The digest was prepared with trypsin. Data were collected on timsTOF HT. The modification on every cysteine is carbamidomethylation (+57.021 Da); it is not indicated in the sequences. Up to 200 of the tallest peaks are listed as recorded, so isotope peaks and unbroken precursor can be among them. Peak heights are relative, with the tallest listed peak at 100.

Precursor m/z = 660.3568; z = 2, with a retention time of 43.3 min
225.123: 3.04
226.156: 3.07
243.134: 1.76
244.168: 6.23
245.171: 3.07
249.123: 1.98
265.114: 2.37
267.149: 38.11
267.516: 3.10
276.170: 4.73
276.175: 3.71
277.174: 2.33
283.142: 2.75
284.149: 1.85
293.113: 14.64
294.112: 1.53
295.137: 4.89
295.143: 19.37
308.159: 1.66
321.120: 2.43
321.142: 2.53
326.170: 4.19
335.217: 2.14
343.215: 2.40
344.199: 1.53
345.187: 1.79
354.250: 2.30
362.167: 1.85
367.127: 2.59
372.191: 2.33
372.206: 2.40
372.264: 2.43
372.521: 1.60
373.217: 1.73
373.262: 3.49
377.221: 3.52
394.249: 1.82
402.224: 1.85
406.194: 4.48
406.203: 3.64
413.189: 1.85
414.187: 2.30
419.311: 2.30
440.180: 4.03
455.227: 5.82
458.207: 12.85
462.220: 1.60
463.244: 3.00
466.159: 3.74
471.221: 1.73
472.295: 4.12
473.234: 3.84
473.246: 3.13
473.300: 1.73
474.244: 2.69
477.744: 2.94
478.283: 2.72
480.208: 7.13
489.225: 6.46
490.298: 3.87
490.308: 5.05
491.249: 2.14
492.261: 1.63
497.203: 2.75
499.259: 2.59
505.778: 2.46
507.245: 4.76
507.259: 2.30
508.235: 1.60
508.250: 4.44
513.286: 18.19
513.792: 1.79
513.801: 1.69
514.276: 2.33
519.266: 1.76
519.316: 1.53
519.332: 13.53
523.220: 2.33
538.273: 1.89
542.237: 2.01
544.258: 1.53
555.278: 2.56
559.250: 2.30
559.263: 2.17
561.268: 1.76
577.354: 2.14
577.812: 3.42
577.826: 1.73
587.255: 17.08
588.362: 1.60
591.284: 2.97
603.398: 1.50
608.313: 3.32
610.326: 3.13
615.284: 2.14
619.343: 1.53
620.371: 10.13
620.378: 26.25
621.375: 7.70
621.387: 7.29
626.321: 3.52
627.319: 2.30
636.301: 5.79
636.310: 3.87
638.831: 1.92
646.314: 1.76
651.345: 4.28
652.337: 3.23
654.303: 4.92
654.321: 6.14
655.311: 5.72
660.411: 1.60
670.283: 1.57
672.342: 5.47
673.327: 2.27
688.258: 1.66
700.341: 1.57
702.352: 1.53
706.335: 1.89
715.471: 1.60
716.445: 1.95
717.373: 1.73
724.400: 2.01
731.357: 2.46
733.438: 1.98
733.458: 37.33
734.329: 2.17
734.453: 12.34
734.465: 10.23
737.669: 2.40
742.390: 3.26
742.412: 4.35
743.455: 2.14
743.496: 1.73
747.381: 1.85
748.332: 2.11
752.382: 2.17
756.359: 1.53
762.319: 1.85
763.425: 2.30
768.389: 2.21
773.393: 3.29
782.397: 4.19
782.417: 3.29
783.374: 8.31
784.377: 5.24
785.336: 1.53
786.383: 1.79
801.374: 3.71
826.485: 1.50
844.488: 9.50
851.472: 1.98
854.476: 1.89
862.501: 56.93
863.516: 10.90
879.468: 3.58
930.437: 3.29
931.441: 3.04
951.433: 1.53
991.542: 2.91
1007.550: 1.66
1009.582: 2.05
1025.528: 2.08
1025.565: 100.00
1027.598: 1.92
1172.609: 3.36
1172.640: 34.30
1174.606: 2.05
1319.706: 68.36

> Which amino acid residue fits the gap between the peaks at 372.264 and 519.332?
With a residue mass of 147.068, phenylalanine (F) matches the gap of 147.068.

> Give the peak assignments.
244.168  y2
372.264  y3
519.332  y4
620.378  y5
733.458  y6
862.501  y7
1025.565  y8
513.286  y8 2+
1172.640  y9
295.143  b2
458.207  b3
587.255  b4
700.341  b5
801.374  b6
226.156  y2-H2O
354.250  y3-H2O
716.445  y6-NH3
844.488  y7-H2O
1007.550  y8-H2O
577.812  y9-H2O 2+
783.374  b6-H2O
930.437  b7-H2O
267.149  a2
672.342  a5
651.345  prec-H2O 2+
1319.706  prec
225.123  EL-H2O internal
243.134  EL internal
249.123  TF internal
276.170  FK internal
293.113  YE internal
406.194  YEL internal
440.180  FYE internal
490.298  LTFK internal
491.249  ELTF internal
507.245  YELT internal
513.792  y8 2+ iso1
621.387  y5 iso1
734.465  y6 iso1
784.377  b6-H2O iso1
931.441  b7-H2O iso1

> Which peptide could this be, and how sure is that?
  FFYELTFKPK | 0.99